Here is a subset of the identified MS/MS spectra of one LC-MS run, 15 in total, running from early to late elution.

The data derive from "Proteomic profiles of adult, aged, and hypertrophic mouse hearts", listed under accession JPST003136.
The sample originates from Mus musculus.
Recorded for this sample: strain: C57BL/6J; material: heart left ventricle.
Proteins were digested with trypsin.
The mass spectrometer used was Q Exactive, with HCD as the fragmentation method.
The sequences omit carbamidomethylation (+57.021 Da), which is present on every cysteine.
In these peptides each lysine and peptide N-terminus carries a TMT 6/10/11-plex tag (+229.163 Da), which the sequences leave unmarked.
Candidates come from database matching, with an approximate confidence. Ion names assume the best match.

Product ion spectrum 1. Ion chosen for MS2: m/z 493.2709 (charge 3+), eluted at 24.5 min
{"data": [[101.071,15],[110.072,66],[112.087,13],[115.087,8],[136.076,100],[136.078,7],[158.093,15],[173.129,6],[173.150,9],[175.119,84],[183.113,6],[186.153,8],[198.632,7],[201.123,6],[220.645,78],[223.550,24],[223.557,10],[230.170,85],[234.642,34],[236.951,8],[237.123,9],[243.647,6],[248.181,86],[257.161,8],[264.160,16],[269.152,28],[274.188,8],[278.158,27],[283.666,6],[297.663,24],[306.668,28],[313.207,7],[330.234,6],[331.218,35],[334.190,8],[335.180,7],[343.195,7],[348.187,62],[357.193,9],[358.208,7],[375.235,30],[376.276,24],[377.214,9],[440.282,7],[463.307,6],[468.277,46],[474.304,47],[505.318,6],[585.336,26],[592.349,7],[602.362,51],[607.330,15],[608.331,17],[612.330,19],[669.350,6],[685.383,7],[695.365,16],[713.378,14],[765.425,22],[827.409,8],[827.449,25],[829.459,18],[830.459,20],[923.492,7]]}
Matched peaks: 175.119 -> y1 +R, 274.188 -> y2 +V, 375.235 -> y3 +T, 474.304 -> y4 +V, 602.362 -> y5 +Q, 765.425 -> y6 +Y, 923.492 -> y8 +GT, 331.218 -> b1 +T, 468.277 -> b2 +H, 234.642 -> b2++, 278.158 -> b3++ +S, 612.330 -> b4 +G, 306.668 -> b4++, 713.378 -> b5 +T, 357.193 -> b5++, 158.093 -> y1-NH3, 257.161 -> y2-NH3, 358.208 -> y3-NH3, 585.336 -> y5-NH3, 269.152 -> b3-H2O++, 297.663 -> b4-H2O++, 695.365 -> b5-H2O, 348.187 -> b5-H2O++, 440.282 -> a2, 685.383 -> a5, 173.129 -> int VT-CO, 183.113 -> int VT-H2O, 201.123 -> int VT, 101.071 -> immonium Q, 110.072 -> immonium H, 112.087 -> immonium R-NH3, 136.076 -> immonium Y, 230.170 -> cleaved tag
Top candidate: THSGTYQVTVR (99%)

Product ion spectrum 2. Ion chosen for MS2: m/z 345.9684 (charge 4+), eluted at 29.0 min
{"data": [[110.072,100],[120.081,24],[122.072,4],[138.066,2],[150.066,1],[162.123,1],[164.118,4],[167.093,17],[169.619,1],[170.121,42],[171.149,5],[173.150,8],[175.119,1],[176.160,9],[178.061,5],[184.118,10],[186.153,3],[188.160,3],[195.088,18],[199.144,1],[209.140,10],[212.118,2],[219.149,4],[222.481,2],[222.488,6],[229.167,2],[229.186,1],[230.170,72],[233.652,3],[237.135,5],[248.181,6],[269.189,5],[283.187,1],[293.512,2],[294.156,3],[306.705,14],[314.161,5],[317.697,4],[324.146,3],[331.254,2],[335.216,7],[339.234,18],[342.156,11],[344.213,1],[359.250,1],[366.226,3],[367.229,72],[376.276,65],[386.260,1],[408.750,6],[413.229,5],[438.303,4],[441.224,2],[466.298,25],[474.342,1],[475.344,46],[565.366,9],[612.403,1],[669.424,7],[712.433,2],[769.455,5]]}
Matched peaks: 376.276 -> y1 +K, 475.344 -> y2 +V, 612.403 -> y3 +H, 306.705 -> y3++, 669.424 -> y4 +G, 335.216 -> y4++, 408.750 -> y5++ +F, 367.229 -> b1 +H, 184.118 -> b1++, 466.298 -> b2 +V, 233.652 -> b2++, 565.366 -> b3 +V, 283.187 -> b3++, 712.433 -> b4 +F, 769.455 -> b5 +G, 359.250 -> y1-NH3, 339.234 -> a1, 438.303 -> a2, 167.093 -> int GH-CO, 171.149 -> int VV-CO, 195.088 -> int GH, 199.144 -> int VV, 209.140 -> int HV-CO, 237.135 -> int HV, 294.156 -> int GHV, 342.156 -> int FGH, 441.224 -> int VFGH, 110.072 -> immonium H, 120.081 -> immonium F, 230.170 -> cleaved tag
Top candidate: HVVFGHVK (99%)

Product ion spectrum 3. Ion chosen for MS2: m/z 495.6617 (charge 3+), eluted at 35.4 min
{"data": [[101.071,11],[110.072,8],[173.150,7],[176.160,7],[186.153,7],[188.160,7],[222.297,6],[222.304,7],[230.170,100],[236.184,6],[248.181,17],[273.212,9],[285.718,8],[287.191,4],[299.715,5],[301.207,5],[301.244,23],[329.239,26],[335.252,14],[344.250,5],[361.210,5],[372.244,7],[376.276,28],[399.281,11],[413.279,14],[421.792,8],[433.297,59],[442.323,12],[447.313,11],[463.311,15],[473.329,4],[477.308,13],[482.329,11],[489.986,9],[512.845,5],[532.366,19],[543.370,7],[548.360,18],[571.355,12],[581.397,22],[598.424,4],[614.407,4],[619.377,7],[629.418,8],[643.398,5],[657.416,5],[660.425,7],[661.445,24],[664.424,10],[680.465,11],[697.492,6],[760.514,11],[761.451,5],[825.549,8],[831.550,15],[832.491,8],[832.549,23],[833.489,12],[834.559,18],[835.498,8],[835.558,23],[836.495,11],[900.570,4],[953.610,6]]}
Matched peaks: 376.276 -> y1 +K, 433.297 -> y2 +G, 532.366 -> y3 +V, 660.425 -> y4 +Q, 598.424 -> b3 +RLV, 299.715 -> b3++, 697.492 -> b4 +V, 825.549 -> b5 +Q, 413.279 -> b5++, 953.610 -> b6 +Q, 477.308 -> b6++, 643.398 -> y4-NH3, 482.329 -> b2-NH3, 581.397 -> b3-NH3, 680.465 -> b4-NH3, 489.986 -> p-NH3+++, 101.071 -> immonium Q, 230.170 -> cleaved tag
Top candidate: RLVVQQVGK (99%)

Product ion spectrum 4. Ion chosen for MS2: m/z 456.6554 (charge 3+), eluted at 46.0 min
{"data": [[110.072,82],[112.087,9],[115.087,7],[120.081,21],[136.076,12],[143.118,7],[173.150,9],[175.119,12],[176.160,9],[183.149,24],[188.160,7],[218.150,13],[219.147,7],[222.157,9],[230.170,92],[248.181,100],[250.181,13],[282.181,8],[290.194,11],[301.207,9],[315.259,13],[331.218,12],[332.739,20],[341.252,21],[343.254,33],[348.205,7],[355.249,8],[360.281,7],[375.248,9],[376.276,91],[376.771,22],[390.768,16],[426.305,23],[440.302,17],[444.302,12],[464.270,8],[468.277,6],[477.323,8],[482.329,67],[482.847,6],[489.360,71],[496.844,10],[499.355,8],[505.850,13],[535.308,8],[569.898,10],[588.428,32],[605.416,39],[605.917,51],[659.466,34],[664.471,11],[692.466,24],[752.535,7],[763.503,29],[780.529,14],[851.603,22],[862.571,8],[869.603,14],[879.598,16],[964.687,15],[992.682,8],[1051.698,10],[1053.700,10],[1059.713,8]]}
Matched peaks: 376.276 -> y1 +K, 489.360 -> y2 +I, 588.428 -> y3 +V, 659.466 -> y4 +A, 869.603 -> y6 +PI, 343.254 -> b1 +L, 499.355 -> b2 +R, 250.181 -> b2++, 355.249 -> b4++ +PI, 780.529 -> b5 +A, 390.768 -> b5++, 879.598 -> b6 +V, 440.302 -> b6++, 992.682 -> b7 +I, 496.844 -> b7++, 482.329 -> b2-NH3, 290.194 -> b3-NH3++, 692.466 -> b4-NH3, 763.503 -> b5-NH3, 862.571 -> b6-NH3, 315.259 -> a1, 752.535 -> a5, 851.603 -> a6, 964.687 -> a7, 282.181 -> int PIA, 112.087 -> immonium R-NH3, 230.170 -> cleaved tag
Top candidate: LRPIAVIK (99%)

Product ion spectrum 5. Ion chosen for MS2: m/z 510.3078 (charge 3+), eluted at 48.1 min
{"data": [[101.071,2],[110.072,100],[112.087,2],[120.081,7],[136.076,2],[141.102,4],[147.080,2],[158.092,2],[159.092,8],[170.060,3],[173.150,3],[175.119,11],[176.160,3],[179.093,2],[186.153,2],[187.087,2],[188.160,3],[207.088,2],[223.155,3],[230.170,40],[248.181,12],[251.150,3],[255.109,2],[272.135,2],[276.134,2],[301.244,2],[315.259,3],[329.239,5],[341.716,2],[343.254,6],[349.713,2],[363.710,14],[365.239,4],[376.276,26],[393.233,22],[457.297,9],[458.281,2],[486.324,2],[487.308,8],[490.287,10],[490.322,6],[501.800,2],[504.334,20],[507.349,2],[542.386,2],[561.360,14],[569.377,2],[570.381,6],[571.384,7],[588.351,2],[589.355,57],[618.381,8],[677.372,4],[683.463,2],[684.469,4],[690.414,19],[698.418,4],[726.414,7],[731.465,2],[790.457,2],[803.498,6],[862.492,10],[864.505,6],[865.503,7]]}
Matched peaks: 376.276 -> y1 +K, 504.334 -> y2 +Q, 690.414 -> y3 +W, 803.498 -> y4 +L, 393.233 -> b1 +Y, 490.287 -> b2 +P, 589.355 -> b3 +V, 726.414 -> b4 +H, 363.710 -> b4++, 486.324 -> y2-H2O, 487.308 -> y2-NH3, 365.239 -> a1, 561.360 -> a3, 698.418 -> a4, 223.155 -> int HL-CO, 251.150 -> int HL, 101.071 -> immonium Q, 110.072 -> immonium H, 136.076 -> immonium Y, 159.092 -> immonium W, 230.170 -> cleaved tag
Top candidate: YPVHLWQK (99%)

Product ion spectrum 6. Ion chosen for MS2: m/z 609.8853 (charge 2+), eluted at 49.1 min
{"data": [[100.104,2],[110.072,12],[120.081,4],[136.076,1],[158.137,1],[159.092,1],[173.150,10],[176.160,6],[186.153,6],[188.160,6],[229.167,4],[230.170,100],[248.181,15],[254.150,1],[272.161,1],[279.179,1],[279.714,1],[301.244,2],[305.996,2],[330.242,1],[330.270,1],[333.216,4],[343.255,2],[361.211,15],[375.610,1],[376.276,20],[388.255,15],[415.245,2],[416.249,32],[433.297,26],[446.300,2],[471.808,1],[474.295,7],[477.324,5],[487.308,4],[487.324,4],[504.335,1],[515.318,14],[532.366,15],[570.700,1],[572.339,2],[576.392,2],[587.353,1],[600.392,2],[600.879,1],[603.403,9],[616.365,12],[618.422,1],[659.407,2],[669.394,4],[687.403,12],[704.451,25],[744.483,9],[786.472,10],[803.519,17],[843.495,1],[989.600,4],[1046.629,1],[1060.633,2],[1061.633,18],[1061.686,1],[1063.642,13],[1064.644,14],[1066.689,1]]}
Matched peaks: 376.276 -> y1 +K, 433.297 -> y2 +G, 532.366 -> y3 +V, 603.403 -> y4 +A, 704.451 -> y5 +T, 803.519 -> y6 +V, 416.249 -> b1 +W, 515.318 -> b2 +V, 616.365 -> b3 +T, 687.403 -> b4 +A, 786.472 -> b5 +V, 843.495 -> b6 +G, 669.394 -> b4-H2O, 388.255 -> a1, 487.324 -> a2, 659.407 -> a4, 600.879 -> p-H2O++, 254.150 -> int VTA-H2O, 272.161 -> int VTA, 159.092 -> immonium W, 230.170 -> cleaved tag
Top candidate: WVTAVGK (99%)

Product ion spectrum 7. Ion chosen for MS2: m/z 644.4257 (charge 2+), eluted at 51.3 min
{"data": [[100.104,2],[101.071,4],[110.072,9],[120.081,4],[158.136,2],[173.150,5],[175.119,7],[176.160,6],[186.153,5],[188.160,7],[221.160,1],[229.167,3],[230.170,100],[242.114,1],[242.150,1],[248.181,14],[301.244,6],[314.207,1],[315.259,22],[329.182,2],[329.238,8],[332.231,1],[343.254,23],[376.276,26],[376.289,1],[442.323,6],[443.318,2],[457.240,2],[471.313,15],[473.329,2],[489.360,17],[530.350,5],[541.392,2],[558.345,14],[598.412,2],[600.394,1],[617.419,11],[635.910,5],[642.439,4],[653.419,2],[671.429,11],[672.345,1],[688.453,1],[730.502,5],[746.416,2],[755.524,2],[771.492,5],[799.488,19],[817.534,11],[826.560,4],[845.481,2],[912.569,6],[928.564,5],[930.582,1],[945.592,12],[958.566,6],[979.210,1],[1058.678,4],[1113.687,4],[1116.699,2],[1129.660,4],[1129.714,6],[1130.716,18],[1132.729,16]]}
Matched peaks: 376.276 -> y1 +K, 489.360 -> y2 +L, 617.419 -> y3 +Q, 730.502 -> y4 +L, 817.534 -> y5 +S, 945.592 -> y6 +Q, 343.254 -> b1 +I, 471.313 -> b2 +Q, 558.345 -> b3 +S, 671.429 -> b4 +L, 799.488 -> b5 +Q, 912.569 -> b6 +L, 600.394 -> y3-NH3, 928.564 -> y6-NH3, 653.419 -> b4-H2O, 315.259 -> a1, 443.318 -> a2, 530.350 -> a3, 771.492 -> a5, 635.910 -> p-NH3++, 242.150 -> int LQ, 329.182 -> int QSL, 457.240 -> int QSLQ, 101.071 -> immonium Q, 230.170 -> cleaved tag
Top candidate: IQSLQLK (99%)

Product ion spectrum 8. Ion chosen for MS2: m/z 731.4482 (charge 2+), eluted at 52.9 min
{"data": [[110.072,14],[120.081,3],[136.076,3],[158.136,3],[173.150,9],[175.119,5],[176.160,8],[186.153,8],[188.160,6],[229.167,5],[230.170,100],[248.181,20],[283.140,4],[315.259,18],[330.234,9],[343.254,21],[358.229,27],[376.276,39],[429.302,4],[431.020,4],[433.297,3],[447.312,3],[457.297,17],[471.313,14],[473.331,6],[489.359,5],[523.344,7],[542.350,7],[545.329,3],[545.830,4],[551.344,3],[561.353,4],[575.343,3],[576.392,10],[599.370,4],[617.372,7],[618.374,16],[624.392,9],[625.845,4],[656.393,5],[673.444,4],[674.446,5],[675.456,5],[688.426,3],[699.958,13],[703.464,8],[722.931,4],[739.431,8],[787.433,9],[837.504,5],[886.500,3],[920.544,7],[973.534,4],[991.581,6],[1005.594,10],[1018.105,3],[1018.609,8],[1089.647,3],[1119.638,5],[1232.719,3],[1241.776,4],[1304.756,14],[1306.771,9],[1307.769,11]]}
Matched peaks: 376.276 -> y1 +K, 489.359 -> y2 +L, 576.392 -> y3 +S, 675.456 -> y4 +V, 920.544 -> y7 +GGM, 991.581 -> y8 +A, 358.229 -> b1 +Q, 471.313 -> b2 +L, 542.350 -> b3 +A, 599.370 -> b4 +G, 656.393 -> b5 +G, 787.433 -> b6 +M, 886.500 -> b7 +V, 973.534 -> b8 +S, 330.234 -> a1, 722.931 -> p-NH3++, 230.170 -> cleaved tag
Top candidate: QLAGGMVSLK (99%)

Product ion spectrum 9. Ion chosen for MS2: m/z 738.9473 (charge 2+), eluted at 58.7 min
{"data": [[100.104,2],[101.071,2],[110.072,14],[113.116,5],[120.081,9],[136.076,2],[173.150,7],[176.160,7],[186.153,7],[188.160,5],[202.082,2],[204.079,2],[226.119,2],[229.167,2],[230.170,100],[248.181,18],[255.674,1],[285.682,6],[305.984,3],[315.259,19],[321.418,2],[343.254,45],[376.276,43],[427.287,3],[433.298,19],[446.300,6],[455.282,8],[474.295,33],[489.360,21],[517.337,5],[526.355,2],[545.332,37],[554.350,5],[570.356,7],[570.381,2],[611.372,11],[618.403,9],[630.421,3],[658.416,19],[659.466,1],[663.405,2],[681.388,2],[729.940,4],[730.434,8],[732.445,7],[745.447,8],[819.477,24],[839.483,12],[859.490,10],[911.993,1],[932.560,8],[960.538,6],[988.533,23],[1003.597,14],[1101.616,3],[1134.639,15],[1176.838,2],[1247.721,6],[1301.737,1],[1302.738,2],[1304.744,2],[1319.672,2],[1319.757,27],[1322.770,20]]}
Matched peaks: 376.276 -> y1 +K, 489.360 -> y2 +I, 618.403 -> y3 +E, 732.445 -> y4 +N, 819.477 -> y5 +S, 932.560 -> y6 +L, 1003.597 -> y7 +A, 1134.639 -> y8 +M, 343.254 -> b1 +L, 474.295 -> b2 +M, 545.332 -> b3 +A, 658.416 -> b4 +L, 745.447 -> b5 +S, 859.490 -> b6 +N, 988.533 -> b7 +E, 1101.616 -> b8 +I, 315.259 -> a1, 446.300 -> a2, 517.337 -> a3, 630.421 -> a4, 960.538 -> a7, 729.940 -> p-H2O++, 730.434 -> p-NH3++, 202.082 -> int SN, 230.170 -> cleaved tag
Top candidate: LMALSNEIK (99%)

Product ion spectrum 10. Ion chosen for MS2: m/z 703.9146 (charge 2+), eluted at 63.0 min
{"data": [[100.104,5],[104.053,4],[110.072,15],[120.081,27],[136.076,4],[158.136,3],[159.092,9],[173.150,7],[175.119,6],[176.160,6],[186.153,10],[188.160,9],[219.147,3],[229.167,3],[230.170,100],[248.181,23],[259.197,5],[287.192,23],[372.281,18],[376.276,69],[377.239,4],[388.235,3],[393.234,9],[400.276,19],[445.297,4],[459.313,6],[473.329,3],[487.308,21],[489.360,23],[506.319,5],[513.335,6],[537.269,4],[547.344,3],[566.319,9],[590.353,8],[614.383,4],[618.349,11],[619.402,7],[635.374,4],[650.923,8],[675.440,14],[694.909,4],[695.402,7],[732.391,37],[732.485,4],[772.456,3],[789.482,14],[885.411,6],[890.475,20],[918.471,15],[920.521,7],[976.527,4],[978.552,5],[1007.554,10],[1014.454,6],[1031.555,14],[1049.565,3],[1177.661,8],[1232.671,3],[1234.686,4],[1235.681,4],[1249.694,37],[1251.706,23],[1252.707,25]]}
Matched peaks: 376.276 -> y1 +K, 489.360 -> y2 +L, 675.440 -> y3 +W, 789.482 -> y4 +N, 920.521 -> y5 +M, 1007.554 -> y6 +S, 287.192 -> b1 +G, 400.276 -> b2 +L, 487.308 -> b3 +S, 618.349 -> b4 +M, 732.391 -> b5 +N, 918.471 -> b6 +W, 1031.555 -> b7 +L, 772.456 -> y4-NH3, 259.197 -> a1, 372.281 -> a2, 459.313 -> a3, 590.353 -> a4, 890.475 -> a6, 694.909 -> p-H2O++, 695.402 -> p-NH3++, 104.053 -> immonium M, 159.092 -> immonium W, 230.170 -> cleaved tag
Top candidate: GLSMNWLK (99%)

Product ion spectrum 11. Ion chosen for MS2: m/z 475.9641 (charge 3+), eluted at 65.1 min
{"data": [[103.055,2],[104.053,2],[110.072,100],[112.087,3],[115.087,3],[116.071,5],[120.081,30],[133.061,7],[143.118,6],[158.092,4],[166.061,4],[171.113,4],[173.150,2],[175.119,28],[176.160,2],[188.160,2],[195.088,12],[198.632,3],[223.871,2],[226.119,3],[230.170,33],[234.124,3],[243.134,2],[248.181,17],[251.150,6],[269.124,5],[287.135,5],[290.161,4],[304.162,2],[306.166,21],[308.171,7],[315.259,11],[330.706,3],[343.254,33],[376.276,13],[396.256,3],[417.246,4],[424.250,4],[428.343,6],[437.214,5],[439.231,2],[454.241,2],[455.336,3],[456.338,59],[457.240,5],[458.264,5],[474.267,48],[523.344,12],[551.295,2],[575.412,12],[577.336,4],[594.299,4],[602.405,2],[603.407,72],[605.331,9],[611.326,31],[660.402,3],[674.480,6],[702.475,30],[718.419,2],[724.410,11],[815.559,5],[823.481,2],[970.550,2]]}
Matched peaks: 175.119 -> y1 +R, 304.162 -> y2 +E, 417.246 -> y3 +L, 474.267 -> y4 +G, 611.326 -> y5 +H, 306.166 -> y5++, 724.410 -> y6 +L, 823.481 -> y7 +V, 970.550 -> y8 +F, 343.254 -> b1 +L, 456.338 -> b2 +L, 603.407 -> b3 +F, 702.475 -> b4 +V, 815.559 -> b5 +L, 158.092 -> y1-NH3, 287.135 -> y2-NH3, 457.240 -> y4-NH3, 594.299 -> y5-NH3, 315.259 -> a1, 428.343 -> a2, 575.412 -> a3, 674.480 -> a4, 143.118 -> int GL-CO, 171.113 -> int GL, 195.088 -> int HG, 243.134 -> int LE, 251.150 -> int LH, 308.171 -> int LHG, 437.214 -> int HGLE, 110.072 -> immonium H, 112.087 -> immonium R-NH3, 120.081 -> immonium F, 230.170 -> cleaved tag
Top candidate: LLFVLHGLER (99%)

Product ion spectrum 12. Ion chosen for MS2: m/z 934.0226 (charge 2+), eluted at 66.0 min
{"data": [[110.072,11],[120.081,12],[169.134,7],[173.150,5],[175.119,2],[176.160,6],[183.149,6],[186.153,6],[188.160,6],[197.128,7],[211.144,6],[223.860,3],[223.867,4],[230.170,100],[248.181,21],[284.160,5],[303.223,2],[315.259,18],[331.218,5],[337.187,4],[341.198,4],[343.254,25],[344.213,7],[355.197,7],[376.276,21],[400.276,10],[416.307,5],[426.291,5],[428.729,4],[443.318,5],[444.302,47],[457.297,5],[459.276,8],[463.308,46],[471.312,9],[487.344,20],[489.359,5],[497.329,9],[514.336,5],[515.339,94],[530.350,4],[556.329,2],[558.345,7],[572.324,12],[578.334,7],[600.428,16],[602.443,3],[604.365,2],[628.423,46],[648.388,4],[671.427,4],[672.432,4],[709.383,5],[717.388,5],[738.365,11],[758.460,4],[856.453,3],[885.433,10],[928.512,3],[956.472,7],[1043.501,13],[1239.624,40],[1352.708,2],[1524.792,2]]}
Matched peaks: 376.276 -> y1 +K, 463.308 -> y2 +S, 578.334 -> y3 +D, 738.365 -> y4 +C, 885.433 -> y5 +F, 956.472 -> y6 +A, 1043.501 -> y7 +S, 1239.624 -> y9 +PV, 1352.708 -> y10 +I, 1524.792 -> y12 +TA, 343.254 -> b1 +L, 444.302 -> b2 +T, 515.339 -> b3 +A, 628.423 -> b4 +I, 426.291 -> b2-H2O, 497.329 -> b3-H2O, 315.259 -> a1, 416.307 -> a2, 487.344 -> a3, 600.428 -> a4, 169.134 -> int PV-CO, 183.149 -> int IP-CO, 197.128 -> int PV, 211.144 -> int IP, 284.160 -> int PVS, 355.197 -> int PVSA, 120.081 -> immonium F, 230.170 -> cleaved tag
Top candidate: LTAIPVSAFCDSK (99%)

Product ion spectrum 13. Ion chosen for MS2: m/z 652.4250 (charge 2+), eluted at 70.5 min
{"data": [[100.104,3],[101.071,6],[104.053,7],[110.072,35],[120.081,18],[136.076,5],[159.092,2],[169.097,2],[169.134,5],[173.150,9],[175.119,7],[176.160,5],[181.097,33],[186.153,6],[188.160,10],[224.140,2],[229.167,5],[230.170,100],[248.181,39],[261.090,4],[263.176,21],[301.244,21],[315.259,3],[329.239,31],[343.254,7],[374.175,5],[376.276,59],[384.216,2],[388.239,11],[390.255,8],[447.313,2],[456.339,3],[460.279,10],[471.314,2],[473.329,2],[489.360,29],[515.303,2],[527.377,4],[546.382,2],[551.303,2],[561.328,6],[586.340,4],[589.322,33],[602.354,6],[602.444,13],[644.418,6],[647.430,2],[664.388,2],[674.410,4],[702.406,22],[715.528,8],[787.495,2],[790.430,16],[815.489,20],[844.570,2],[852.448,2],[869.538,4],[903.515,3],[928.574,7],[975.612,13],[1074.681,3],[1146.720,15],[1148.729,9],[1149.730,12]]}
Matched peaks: 376.276 -> y1 +K, 489.360 -> y2 +L, 602.444 -> y3 +L, 715.528 -> y4 +L, 844.570 -> y5 +E, 975.612 -> y6 +M, 329.239 -> b1 +V, 460.279 -> b2 +M, 589.322 -> b3 +E, 702.406 -> b4 +L, 815.489 -> b5 +L, 928.574 -> b6 +L, 301.244 -> a1, 561.328 -> a3, 674.410 -> a4, 787.495 -> a5, 374.175 -> int MEL, 104.053 -> immonium M, 230.170 -> cleaved tag
Top candidate: VMELLLK (98%)

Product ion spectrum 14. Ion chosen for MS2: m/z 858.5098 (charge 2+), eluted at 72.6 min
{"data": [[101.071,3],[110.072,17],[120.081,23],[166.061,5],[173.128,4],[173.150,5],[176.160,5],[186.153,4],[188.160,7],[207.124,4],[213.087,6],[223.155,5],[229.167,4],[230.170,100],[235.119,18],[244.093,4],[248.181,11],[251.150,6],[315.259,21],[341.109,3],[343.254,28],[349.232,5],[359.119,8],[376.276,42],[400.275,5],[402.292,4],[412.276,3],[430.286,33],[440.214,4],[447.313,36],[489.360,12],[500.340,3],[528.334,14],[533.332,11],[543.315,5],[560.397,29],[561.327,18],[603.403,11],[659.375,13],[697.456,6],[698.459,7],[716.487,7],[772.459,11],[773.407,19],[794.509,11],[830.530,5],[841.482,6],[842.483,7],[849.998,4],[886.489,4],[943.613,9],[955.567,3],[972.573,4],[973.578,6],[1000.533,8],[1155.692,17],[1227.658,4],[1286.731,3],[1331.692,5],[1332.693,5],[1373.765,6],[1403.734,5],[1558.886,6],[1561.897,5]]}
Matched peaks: 376.276 -> y1 +K, 489.360 -> y2 +L, 603.403 -> y3 +N, 716.487 -> y4 +L, 830.530 -> y5 +N, 943.613 -> y6 +L, 1155.692 -> y8 +PD, 1286.731 -> y9 +M, 1373.765 -> y10 +S, 343.254 -> b1 +I, 430.286 -> b2 +S, 561.327 -> b3 +M, 773.407 -> b5 +PD, 886.489 -> b6 +L, 1000.533 -> b7 +N, 1227.658 -> b9 +LN, 412.276 -> b2-H2O, 543.315 -> b3-H2O, 315.259 -> a1, 402.292 -> a2, 533.332 -> a3, 849.998 -> p-NH3++, 440.214 -> int PDLN, 230.170 -> cleaved tag
Top candidate: ISMPDLNLNLK (99%)
Apparently also in the isolation window: LGQMLSIQDDAFINPHLAK (3+), giving 400.275 -> b2, 447.313 -> y2, 528.334 -> b3, 560.397 -> y3, 659.375 -> b4, 697.456 -> y4, 772.459 -> b5, 794.509 -> y5, 972.573 -> b7

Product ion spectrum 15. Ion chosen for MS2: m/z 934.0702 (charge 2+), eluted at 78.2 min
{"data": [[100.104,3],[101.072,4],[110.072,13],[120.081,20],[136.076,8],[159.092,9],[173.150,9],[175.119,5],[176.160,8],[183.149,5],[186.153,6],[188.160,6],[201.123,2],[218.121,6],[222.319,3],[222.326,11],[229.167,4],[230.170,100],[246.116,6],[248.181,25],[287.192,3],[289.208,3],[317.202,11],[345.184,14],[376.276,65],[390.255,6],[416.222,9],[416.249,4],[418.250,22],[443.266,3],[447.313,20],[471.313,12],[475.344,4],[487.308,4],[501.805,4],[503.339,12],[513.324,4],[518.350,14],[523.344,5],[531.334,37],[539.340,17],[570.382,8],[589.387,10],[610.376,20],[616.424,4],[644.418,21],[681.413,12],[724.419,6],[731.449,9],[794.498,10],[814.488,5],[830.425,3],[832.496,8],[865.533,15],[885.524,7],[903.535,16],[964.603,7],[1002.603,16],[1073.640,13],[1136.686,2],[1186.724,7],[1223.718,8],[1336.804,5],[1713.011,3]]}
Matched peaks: 376.276 -> y1 +K, 539.340 -> y2 +Y, 610.376 -> y3 +A, 681.413 -> y4 +A, 794.498 -> y5 +L, 865.533 -> y6 +A, 964.603 -> y7 +V, 1136.686 -> y9 +TA, 1223.718 -> y10 +S, 1336.804 -> y11 +I, 317.202 -> b1 +S, 418.250 -> b2 +T, 531.334 -> b3 +L, 644.418 -> b4 +I, 731.449 -> b5 +S, 832.496 -> b6 +T, 903.535 -> b7 +A, 1002.603 -> b8 +V, 1073.640 -> b9 +A, 1186.724 -> b10 +L, 513.324 -> b3-H2O, 814.488 -> b6-H2O, 885.524 -> b7-H2O, 289.208 -> a1, 390.255 -> a2, 503.339 -> a3, 616.424 -> a4, 201.123 -> int IS, 136.076 -> immonium Y, 230.170 -> cleaved tag
Top candidate: STLISTAVALAAYK (99%)